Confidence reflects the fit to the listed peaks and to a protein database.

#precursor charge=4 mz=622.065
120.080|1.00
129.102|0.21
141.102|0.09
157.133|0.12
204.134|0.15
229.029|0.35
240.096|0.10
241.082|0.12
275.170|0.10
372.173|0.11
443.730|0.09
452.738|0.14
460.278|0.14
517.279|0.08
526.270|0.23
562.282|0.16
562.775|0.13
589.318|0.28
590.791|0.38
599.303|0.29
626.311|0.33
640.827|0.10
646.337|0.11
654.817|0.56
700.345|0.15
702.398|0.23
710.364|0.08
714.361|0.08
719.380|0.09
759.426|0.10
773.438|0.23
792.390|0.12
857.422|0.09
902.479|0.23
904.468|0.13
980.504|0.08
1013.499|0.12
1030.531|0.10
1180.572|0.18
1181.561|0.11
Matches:
1) GKSC(cam)RTITFEQFQEALEELAK - 85%
Formula: C108H173N29O36S
Calculated mass: 2484.2319 Da
Matched intensity: 60%
Bond coverage: 10 of 20
Stretches of unproven order: G1-T8, E18-K21
Labelled peaks: 120.080 imm F, 129.102 y1-H2O, 372.173 internal-LEE, 443.730 b8-H2O 2+, 452.738 b8 2+, 460.278 y4, 526.270 b9 2+, 589.318 y5, 590.791 b10 2+, 654.817 b11 2+, 702.398 y6, 773.438 y7, 792.390 b13 2+, 902.479 y8, 904.468 b8, 1013.499 b17 2+, 1030.531 y9, 1180.572 b10

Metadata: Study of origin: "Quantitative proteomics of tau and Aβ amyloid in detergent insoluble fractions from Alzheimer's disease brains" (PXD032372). The sample analysed here came from Homo sapiens. Sarkosyl-insoluble pellets from frontal cortex of Alzheimer's disease brains were analysed by quantitative proteomics to measure amyloid-beta and tau peptides and their modifications. All runs are from AD brains; there is no control group. Sample details: material: frontal cortex; clinical group: Alzheimer's disease. Digestion: Lys-N. Acquired on Orbitrap Eclipse with HCD.